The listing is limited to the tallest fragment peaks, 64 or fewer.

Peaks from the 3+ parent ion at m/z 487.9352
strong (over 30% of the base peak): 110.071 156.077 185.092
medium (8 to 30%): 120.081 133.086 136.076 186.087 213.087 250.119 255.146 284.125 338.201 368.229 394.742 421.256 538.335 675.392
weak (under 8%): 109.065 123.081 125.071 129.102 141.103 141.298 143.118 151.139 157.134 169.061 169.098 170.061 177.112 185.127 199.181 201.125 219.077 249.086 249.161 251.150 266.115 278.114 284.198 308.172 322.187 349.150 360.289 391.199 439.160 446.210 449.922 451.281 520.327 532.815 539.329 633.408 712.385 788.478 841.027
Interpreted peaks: 156.08 -> y1 +H; 255.15 -> y2 +V; 368.23 -> y3 +L; 538.34 -> y5 +AV; 675.39 -> y6 +H; 338.20 -> y6(2+); 788.48 -> y7 +L; 394.74 -> y7(2+); 451.28 -> y8(2+) +I; 532.82 -> y9(2+) +Y; 213.09 -> b2 +DP; 284.13 -> b3 +A; 266.12 -> b3-H2O; 185.09 -> a2; 141.10 -> internal PA-CO; 169.10 -> internal PA; 186.09 -> internal AN; 250.12 -> internal NY-CO; 251.15 -> internal LH; 278.11 -> internal NY; 284.20 -> internal AVL; 308.17 -> internal HAV; 322.19 -> internal LHA; 349.15 -> internal ANY; 391.20 -> internal NYI; 421.26 -> internal LHAV; 110.07 -> imm H; 136.08 -> imm Y
Possible identities:
  DPANYILHAVLVH (prob. 0.99)
Precursor error: +4.2 ppm | Cleavages seen: 10 of 12 | Protein: Ubiquitin carboxyl-terminal hydrolase 7 (USP7, Q93009) | Order not fixed by the main ion series: D1-P2, A9-V10

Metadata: The origin of the sample is Homo sapiens. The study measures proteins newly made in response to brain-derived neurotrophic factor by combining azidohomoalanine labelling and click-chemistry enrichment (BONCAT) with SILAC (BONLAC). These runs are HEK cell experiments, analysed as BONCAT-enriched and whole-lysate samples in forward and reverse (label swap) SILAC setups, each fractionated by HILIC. Recorded for this sample: material: cultured cells; fraction: HILIC fraction 6. The fragments were produced by HCD.